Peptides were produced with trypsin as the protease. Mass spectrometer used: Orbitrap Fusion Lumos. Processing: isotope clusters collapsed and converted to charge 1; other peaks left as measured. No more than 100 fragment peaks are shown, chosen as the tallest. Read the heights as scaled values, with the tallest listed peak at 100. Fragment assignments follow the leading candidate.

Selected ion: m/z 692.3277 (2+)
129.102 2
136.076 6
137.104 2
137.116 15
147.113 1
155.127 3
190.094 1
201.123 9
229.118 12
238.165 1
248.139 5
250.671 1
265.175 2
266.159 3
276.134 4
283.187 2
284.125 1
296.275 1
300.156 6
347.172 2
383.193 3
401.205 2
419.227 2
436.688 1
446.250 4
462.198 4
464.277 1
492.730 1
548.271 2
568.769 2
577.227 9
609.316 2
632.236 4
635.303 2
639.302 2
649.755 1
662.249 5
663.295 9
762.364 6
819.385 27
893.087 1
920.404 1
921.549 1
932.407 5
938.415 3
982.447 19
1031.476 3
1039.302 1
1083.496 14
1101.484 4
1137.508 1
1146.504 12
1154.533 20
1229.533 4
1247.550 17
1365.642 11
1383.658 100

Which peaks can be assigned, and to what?
y1 at 155.127; y2 at 283.187; y3 at 446.250; y4 at 609.316; y6 at 932.407; y7 at 1031.476; y8 at 1146.504; y9 at 1247.550; b2 at 238.165; b7 at 938.415; b8 at 1101.484; b9 at 1229.533; y1-H2O at 137.116; y2-H2O at 265.175; y2-NH3 at 266.159; b7-H2O at 920.404; prec at 1383.658; Y immonium at 136.076

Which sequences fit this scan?
K(+8.01)TDVC(+57.02)YYYQK(+8.01)
Match confidence: fairly confident

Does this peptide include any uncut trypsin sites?
The peptide contains none.

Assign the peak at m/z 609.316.
m/z 609.316 = y4; the last 4 residues (YYQK), charge 1+.

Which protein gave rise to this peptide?
Beta-galactoside alpha-2,6-sialyltransferase 1 (ST6GAL1, P15907), residues 349 to 358.

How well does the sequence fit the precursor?
Calculation gives m/z 692.3328, hence an error of -7.4 ppm.